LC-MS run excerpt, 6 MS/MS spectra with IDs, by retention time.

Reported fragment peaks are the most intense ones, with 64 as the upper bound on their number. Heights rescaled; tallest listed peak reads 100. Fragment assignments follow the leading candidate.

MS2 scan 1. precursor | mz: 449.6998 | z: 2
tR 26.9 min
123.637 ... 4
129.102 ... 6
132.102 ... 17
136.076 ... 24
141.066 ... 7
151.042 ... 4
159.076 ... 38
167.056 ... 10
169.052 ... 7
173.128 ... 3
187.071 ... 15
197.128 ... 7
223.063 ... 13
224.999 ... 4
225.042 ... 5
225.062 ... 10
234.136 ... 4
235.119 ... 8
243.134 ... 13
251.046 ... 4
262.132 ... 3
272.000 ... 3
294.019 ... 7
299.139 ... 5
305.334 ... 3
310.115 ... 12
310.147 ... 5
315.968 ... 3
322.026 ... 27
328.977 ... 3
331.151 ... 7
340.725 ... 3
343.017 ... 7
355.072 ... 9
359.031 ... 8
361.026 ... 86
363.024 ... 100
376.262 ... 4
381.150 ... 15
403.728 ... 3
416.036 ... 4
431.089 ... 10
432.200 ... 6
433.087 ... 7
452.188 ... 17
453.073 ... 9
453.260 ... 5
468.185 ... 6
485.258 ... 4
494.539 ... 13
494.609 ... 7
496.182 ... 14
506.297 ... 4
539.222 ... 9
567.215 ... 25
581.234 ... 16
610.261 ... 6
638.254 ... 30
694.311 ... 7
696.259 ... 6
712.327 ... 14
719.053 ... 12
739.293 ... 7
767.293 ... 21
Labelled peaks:
132.10,y1+ +L
712.33,y7+
187.07,b2+ +DA
496.18,b5+ +DGH
567.22,b6+ +A
638.25,b7+ +A
767.29,b8+ +E
243.13,y2-H2O+
694.31,y7-H2O+
159.08,a2+
468.19,a5+
539.22,a6+
610.26,a7+
310.12,int. DGH
381.15,int. ADGH
Proposed sequence: DADGHAAEL (prob. 98%)
PTMs: none; Calculated mass: 897.3828 Da; Explained intensity: 31%; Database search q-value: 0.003; Taxon: Homo sapiens; Order taken from the database: D1-A2, D3-H5

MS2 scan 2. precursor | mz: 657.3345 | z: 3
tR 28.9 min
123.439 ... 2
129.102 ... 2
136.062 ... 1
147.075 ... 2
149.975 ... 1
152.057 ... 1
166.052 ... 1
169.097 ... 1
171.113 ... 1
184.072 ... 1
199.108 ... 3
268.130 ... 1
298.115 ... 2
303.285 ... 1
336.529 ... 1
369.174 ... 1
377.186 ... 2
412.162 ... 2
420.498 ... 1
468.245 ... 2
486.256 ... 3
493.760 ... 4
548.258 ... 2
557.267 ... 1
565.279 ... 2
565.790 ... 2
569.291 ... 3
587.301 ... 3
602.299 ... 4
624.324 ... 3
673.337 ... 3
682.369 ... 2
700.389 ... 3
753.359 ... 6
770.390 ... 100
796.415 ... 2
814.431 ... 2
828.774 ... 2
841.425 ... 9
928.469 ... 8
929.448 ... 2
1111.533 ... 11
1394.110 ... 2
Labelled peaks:
147.08,y1+ +Q
602.30,y5+
673.34,y6+ +A
770.39,y7+ +P
841.43,y8+ +A
199.11,b2+ +TP
486.26,b5+ +STV
587.30,b6+ +T
700.39,b7+ +L
814.43,b8+ +N
928.47,b9+ +N
753.36,y7-NH3+
377.19,y7-NH3++
268.13,b3-H2O+
369.17,b4-H2O+
468.25,b5-H2O+
569.29,b6-H2O+
682.37,b7-H2O+
796.42,b8-H2O+
1111.53,b11-H2O+
171.11,a2+
169.10,int. AP
624.32,int. PANRAN
Proposed sequence: TPSTVTLNNNSAPANRANQ (prob. 99%)
PTMs: none; Calculated mass: 1968.9613 Da; Explained intensity: 83%; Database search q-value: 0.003; Taxon: Homo sapiens; Order taken from the database: T1-P2, S3-V5, N10-S11, N15-N18

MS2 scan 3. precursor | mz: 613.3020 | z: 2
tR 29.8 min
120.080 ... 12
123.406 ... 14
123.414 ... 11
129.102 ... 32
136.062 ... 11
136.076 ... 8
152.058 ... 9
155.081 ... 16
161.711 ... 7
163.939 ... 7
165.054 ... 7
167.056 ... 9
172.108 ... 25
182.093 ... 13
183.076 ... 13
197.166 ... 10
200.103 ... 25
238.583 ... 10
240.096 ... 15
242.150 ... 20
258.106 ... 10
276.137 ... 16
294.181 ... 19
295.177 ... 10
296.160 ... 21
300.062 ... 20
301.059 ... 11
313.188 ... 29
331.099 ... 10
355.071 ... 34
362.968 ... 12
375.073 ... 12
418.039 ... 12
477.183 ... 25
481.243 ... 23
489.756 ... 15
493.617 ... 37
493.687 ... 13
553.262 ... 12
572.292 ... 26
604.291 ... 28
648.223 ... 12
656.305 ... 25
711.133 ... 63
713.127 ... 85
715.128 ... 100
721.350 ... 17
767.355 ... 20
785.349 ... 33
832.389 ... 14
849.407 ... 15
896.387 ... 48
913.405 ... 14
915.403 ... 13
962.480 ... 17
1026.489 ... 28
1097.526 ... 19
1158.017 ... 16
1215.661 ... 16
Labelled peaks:
294.18,y2+ +KF
656.31,y5+ +TNM(+15.99)
785.35,y6+ +E
913.41,y7+ +Q
1026.49,y8+ +L
1097.53,y9+ +A
200.10,b2+ +QA
313.19,b3+ +L
721.35,y6-CH4SO+
849.41,y7-CH4SO+
896.39,y7-NH3+
182.09,b2-H2O+
183.08,b2-NH3+
295.18,b3-H2O+
296.16,b3-NH3+
553.26,b5-NH3+
172.11,a2+
604.29,prec-H2O++
120.08,F immonium
Proposed sequence: QALQETNM(+15.99)KF (prob. 99%)
PTMs: oxidation on M8; Calculated mass: 1224.5809 Da; Explained intensity: 33%; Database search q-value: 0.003; Taxon: Homo sapiens; Order taken from the database: T6-M8, K9-F10

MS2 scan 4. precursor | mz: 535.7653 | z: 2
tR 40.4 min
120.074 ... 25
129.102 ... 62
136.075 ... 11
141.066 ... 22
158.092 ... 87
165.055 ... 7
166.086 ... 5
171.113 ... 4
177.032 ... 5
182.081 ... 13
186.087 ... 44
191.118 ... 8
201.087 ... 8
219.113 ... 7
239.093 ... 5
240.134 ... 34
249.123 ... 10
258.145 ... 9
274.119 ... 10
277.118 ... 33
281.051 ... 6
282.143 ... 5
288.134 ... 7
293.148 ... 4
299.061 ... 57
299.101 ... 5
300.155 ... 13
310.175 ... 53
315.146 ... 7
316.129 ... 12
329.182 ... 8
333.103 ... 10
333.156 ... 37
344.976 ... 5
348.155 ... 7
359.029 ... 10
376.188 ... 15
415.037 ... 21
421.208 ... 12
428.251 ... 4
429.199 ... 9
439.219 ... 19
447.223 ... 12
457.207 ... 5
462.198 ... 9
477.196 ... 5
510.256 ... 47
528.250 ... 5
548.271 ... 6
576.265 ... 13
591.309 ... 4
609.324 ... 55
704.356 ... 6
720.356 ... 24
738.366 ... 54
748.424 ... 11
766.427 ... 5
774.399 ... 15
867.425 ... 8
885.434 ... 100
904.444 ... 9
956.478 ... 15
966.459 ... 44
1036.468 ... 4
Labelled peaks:
182.08,y1+ +Y
310.18,y2+ +K
439.22,y3+ +E
510.26,y4+ +A
609.32,y5+ +V
738.37,y6+ +E
885.43,y7+ +F
956.48,y8+ +A
186.09,b2+ +NA
333.16,b3+ +F
462.20,b4+ +E
293.15,y2-NH3+
421.21,y3-H2O+
591.31,y5-H2O+
720.36,y6-H2O+
867.43,y7-H2O+
315.15,b3-H2O+
316.13,b3-NH3+
158.09,a2+
171.11,int. VA
191.12,int. AF-CO
201.09,int. AE
219.11,int. AF
240.13,int. EK-H2O
249.12,int. FE-CO
258.15,int. EK
277.12,int. FE
282.14,int. EVA-H2O
300.16,int. EVA
329.18,int. AEK
348.16,int. AFE
376.19,int. FEV
428.25,int. VAEK
429.20,int. EVAE
447.22,int. AFEV
136.08,Y immonium
Proposed sequence: NAFEVAEKY (prob. 99%)
PTMs: none; Calculated mass: 1069.5080 Da; Explained intensity: 67%; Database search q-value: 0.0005; Taxon: Homo sapiens; Order taken from the database: none

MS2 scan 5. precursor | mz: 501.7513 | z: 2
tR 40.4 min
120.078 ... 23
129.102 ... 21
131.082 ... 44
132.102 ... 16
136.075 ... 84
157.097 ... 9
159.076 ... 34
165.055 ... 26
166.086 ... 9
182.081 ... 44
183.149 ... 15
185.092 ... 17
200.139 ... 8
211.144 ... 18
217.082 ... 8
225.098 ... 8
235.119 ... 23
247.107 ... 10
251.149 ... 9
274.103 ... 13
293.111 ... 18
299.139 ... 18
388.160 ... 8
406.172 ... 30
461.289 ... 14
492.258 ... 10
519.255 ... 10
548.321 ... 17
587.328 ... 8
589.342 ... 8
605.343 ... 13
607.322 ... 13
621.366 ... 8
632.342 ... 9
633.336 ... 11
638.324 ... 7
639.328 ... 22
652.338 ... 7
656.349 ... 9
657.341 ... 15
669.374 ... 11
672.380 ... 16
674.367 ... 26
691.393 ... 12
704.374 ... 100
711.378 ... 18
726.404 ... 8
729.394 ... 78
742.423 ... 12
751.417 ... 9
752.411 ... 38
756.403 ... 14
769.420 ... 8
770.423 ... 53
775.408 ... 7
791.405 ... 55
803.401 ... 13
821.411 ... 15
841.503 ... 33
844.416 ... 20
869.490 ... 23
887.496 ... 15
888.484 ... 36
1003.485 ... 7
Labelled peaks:
182.08,y1+ +Y
406.17,y3+ +HS
519.26,y4+ +L
632.34,y5+ +L
729.39,y6+ +P
844.42,y7+ +D
159.08,b2+ +SA
274.10,b3+ +D
821.41,b8+
388.16,y3-H2O+
711.38,y6-H2O+
803.40,b8-H2O+
131.08,a2+
461.29,int. PLLH
548.32,int. PLLHS
136.08,Y immonium
Proposed sequence: SADPLLHSY (prob. 99%)
PTMs: none; Calculated mass: 1001.4818 Da; Explained intensity: 34%; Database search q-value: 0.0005; Taxon: Homo sapiens; Order taken from the database: S1-A2, H7-S8

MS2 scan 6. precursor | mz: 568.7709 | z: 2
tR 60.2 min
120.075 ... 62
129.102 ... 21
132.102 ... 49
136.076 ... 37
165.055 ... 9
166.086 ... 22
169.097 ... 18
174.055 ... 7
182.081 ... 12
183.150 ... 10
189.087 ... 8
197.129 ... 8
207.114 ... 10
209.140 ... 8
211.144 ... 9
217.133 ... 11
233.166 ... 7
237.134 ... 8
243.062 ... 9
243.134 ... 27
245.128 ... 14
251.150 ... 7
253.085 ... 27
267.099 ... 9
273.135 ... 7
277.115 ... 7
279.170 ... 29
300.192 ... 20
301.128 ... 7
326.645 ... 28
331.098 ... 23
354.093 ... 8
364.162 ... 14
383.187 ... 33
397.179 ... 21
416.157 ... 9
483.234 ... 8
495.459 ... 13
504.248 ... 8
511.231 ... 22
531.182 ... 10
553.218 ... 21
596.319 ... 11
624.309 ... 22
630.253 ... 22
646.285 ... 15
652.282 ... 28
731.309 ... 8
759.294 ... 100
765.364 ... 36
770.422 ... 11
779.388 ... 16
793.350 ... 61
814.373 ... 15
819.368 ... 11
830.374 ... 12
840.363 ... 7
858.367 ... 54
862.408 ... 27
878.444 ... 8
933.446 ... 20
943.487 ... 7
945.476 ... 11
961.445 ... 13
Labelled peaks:
132.10,y1+ +I
279.17,y2+ +F
301.13,b2+ +HY
416.16,b3+ +D
531.18,b4+ +D
630.25,b5+ +V
759.29,b6+ +E
858.37,b7+ +V
273.14,a2+
136.08,Y immonium
Proposed sequence: HYDDVEVFI (prob. 99%)
PTMs: none; Calculated mass: 1135.5186 Da; Explained intensity: 27%; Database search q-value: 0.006; Taxon: Homo sapiens; Order taken from the database: H1-Y2

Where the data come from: The sample comes from Homo sapiens. Conditions of this sample: strain: C1R.B*35:01; material: B-lymphoblastoid cells; genotype: transfected with HLA-B*35:01; treatment: uninfected; extract: HLA class I peptides immunopurified with W6/32 antibody; fraction: pool 7. A protease was not used on the sample before the peptides were measured. Measurements were performed with Q Exactive as the instrument.